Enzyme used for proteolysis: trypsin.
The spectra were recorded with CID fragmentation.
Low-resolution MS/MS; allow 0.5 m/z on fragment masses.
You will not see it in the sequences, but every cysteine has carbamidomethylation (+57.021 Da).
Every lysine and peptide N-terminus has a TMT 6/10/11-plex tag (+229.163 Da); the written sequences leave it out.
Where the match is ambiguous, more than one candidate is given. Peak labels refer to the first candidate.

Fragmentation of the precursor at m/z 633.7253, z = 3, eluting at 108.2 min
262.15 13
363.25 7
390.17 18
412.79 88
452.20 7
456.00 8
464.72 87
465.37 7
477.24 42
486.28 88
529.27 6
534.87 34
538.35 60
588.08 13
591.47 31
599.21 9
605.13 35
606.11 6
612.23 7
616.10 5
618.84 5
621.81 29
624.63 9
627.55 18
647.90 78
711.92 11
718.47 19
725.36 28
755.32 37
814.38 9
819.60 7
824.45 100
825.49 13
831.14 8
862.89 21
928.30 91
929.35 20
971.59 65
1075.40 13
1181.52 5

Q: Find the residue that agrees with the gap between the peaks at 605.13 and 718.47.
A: The match is leucine or isoleucine (L/I): gap 113.34, residue mass 113.08.

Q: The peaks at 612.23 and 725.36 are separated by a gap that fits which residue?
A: For a gap of 113.13, the match is leucine or isoleucine (L/I), with residue mass 113.08.

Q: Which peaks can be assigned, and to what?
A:
- y2 +SR, 262.15
- y3 +Q, 390.17
- y4 +S, 477.24
- y5 +Q, 605.13
- y6 +I, 718.47
- y7 +L, 831.14
- y8 +P, 928.30
- y8^2, 464.72
- y9 +F, 1075.40
- y9^2, 538.35
- b4, 612.23
- b5 +L, 725.36
- b5^2, 363.25
- b6 +V, 824.45
- b6^2, 412.79
- b7 +F, 971.59
- b7^2, 486.28
- b8^2 +P, 534.87
- b9 +L, 1181.52
- b9^2, 591.47
- b10^2 +I, 647.90
- b11^2 +Q, 711.92
- b12^2 +S, 755.32
- b13^2 +Q, 819.60
- b14^2 +S, 862.89
- y7-NH3, 814.38
- y9-H2O^2, 529.27
- y8-H2O^2 or y8-NH3^2, 456.00
- y10^2 or y5-NH3, 588.08
- precursor-H2O^3, 627.55
- y5 isotope, 606.11
- b6 isotope, 825.49
- y8 isotope, 929.35

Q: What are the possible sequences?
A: VGLLLVFPLIQSQSR
Certainty: 0.99